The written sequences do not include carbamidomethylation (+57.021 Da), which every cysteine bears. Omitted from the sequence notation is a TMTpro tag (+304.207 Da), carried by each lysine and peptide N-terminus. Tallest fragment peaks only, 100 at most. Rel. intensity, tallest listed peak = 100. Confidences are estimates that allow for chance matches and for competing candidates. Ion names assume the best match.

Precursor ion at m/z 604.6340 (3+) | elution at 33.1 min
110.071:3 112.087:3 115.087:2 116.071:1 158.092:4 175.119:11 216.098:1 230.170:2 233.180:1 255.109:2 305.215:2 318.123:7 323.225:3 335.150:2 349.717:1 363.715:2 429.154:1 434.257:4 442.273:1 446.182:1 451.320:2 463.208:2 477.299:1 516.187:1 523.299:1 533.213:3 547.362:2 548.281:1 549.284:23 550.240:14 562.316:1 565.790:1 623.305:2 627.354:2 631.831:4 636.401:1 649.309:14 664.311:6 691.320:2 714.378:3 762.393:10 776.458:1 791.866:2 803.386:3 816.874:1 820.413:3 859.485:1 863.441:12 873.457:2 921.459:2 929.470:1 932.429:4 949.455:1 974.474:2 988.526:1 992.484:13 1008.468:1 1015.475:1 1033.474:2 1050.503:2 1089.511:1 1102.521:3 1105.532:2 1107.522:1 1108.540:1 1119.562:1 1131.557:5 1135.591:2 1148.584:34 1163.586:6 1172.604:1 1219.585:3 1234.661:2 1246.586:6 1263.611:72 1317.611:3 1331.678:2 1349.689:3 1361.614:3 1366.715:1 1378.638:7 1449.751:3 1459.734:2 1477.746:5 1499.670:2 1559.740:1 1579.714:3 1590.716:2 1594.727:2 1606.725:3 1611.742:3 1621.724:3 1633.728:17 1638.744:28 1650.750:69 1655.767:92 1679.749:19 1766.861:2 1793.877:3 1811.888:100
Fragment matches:
- y1+, 175.119
- y2+, 335.150
- y3+, 463.208
- y4+, 550.240
- y5+, 649.309
- y6+, 762.393
- y7+, 863.441
- y8+, 992.484
- y9+, 1148.584
- y10+, 1263.611
- y11+, 1378.638
- b1+, 434.257
- b2+, 549.284
- b3+, 664.311
- b4+, 820.413
- b5+, 949.455
- b6+, 1050.503
- b7+, 1163.586
- b8++, 631.831
- b9+, 1349.689
- b10+, 1477.746
- y1-NH3+, 158.092
- y2-NH3+, 318.123
- y3-NH3+, 446.182
- y4-NH3+, 533.213
- y8-H2O+, 974.474
- y9-NH3+, 1131.557
- y9-H2O++, 565.790
- y10-NH3+, 1246.586
- y10-H2O++, 623.305
- y11-NH3+, 1361.614
- b4-NH3+, 803.386
- b5-NH3+, 932.429
- b6-NH3+, 1033.474
- b9-H2O+, 1331.678
- b10-H2O+, 1459.734
- a5+, 921.459
- a7+, 1135.591
- a10+, 1449.751
- precursor+, 1811.888
- internal-SQ, 216.098
- imm. R-NH3, 112.087
- cleaved tag, 305.215
Rank 1: EDDRETLVSQCR - 99%
Modifications: only the fixed ones; Calculated monoisotopic mass: 1810.8804 Da; Bonds covered: 11 of 11; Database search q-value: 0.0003; Observed mass: 1810.880 Da; Residues the ladder does not order: none

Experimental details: Species sampled: Rattus norvegicus. Conditions of this sample: material: hippocampus; time: young adult (8 weeks old at start); tmt mix: ethanol gavage and water gavage rats; fraction: 4. Enzyme: trypsin. The peptides were measured on Q Exactive HF.